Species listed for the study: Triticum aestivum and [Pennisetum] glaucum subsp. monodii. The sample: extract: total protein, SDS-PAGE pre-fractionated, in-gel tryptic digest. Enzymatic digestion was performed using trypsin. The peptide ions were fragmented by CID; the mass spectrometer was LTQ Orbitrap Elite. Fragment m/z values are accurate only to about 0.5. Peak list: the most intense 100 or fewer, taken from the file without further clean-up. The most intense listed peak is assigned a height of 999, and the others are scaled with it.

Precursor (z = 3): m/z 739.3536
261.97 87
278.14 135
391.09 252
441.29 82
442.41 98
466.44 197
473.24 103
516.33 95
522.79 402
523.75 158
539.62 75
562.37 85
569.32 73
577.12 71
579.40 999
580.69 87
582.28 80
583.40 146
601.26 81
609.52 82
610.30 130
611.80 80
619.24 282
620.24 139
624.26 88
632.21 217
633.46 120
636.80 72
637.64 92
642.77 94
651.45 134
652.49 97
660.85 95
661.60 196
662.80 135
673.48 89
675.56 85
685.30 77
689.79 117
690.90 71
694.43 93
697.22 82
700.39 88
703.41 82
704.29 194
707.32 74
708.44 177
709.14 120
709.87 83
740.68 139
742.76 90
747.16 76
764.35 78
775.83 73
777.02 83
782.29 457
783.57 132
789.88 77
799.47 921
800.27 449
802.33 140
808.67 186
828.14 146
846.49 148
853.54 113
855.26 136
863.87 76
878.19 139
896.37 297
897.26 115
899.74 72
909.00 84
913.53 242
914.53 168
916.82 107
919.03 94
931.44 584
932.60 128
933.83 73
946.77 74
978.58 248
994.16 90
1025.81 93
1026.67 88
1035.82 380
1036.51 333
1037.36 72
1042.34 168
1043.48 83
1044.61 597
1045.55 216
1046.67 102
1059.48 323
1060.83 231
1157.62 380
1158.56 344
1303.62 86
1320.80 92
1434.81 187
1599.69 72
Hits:
- NPPPPEGIEIIYNYGK(carb)EDQ | 0.90
Molecular formula: C99H146N24O34; Calculated monoisotopic mass: 2215.0433 Da; Error: -2.0 ppm; Matched intensity: 50%; Bond coverage: 12 of 18; Neutral mass: 2215.039 Da
Identified fragments: 579.40 is b11++, 799.47 is b14++, 1044.61 is b10, 931.44 is b9, 782.29 is y6, 522.79 is b10++, 1035.82 is b18++, 1157.62 is b11, 1158.56 is b11 isotope, 1059.48 is y8, 896.37 is y7, 619.24 is y5, 391.09 is y3, 913.53 is b16++, 632.21 is b6, 1045.55 is b10 isotope, 466.44 is b9++, 1434.81 is b13, 828.14 is b15++, 802.33 is b8, 620.24 is y5 isotope, 932.60 is b9 isotope, 897.26 is y7 isotope, 660.85 is b12++, 1320.80 is b12, 261.97 is y2, 562.37 is y4, 601.26 is y5-H2O